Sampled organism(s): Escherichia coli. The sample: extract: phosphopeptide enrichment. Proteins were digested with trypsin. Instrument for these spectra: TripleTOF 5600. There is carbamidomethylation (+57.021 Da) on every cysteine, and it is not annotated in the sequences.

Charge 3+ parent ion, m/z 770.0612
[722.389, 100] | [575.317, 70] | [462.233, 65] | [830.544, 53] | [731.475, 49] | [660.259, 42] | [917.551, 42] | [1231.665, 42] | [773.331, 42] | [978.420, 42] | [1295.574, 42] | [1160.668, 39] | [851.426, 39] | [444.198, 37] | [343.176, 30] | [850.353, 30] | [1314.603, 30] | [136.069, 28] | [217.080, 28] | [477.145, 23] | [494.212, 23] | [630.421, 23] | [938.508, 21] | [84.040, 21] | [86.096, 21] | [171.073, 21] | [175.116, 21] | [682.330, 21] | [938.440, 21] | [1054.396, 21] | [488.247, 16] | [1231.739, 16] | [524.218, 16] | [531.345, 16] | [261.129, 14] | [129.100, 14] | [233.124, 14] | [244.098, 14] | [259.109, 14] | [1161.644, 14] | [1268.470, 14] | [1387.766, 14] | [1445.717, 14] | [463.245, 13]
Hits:
  DVM[Oxidation]GSWSAAGVADQSVTVLTGIK (very likely)
PTMs: oxidation on M3
Formula: C99H162N26O35S
Theoretical neutral mass: 2307.1417 Da
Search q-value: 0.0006
Taxon: Escherichia coli
Stretches of unproven order: D1-A8, G10-V11, D13-Q14, L19-K23
Peak identities: 531.345 = y5, 630.421 = y6, 731.475 = y7, 830.544 = y8, 917.551 = y9, 1160.668 = y11, 1231.665 = y12, 1387.766 = y14, 850.353 = b8, 86.096 = L/I immonium